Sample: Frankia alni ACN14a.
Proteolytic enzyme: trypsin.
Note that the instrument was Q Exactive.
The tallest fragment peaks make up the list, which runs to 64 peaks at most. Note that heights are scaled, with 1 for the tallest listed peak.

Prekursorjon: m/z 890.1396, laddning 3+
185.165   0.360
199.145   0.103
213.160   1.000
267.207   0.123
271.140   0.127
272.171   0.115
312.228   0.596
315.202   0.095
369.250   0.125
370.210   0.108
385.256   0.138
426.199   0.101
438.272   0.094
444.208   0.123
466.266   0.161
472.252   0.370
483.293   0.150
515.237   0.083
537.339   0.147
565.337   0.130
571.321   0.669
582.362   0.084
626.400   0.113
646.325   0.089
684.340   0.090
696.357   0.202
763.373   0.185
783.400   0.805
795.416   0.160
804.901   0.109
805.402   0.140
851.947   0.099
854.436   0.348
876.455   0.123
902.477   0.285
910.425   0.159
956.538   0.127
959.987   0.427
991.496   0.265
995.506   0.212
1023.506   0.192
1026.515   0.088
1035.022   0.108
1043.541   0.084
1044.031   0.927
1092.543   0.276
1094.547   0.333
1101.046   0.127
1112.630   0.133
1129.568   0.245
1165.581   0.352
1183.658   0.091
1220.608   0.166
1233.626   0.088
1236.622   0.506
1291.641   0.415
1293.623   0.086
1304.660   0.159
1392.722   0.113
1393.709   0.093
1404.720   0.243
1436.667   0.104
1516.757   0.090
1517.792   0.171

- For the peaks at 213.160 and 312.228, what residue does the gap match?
  The gap equals 99.068 and corresponds to valine (V), which has a residue mass of 99.068.

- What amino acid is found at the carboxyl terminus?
  That is arginine (R).

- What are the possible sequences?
  - VLVVGNPAN(+0.98)TNALIAQTHAPDVPAER 0.98

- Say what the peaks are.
  213.160: b(2)
1044.031: y(20) 2+
783.400: y(7)
571.321: y(5)
312.228: b(3)
959.987: y(18) 2+
1291.641: y(12)
472.252: y(4)
185.165: a(2)
854.436: y(8)
902.477: y(17) 2+
1092.543: y(10)
991.496: y(9)
1129.568: y(22) 2+
1404.720: y(13)
995.506: y(19) 2+
1220.608: y(11)
565.337: b(6)-NH3
271.140: internal-VGN
1101.046: y(21) 2+
369.250: internal-LVVG
1035.022: y(20)-H2O 2+
370.210: internal-VVGN
199.145: internal-VV
851.947: y(16) 2+
646.325: y(12) 2+
582.362: b(6)

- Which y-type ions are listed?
  y4, y5, y7, y8, y9, y10, y11, y12, y13, y16, y17, y18, y19, y20, y21 and y22.

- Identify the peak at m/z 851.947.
  m/z: 851.947 | Ion: y(16) 2+ | Description: the last 16 residues (NALIAQTHAPDVPAER), charge 2+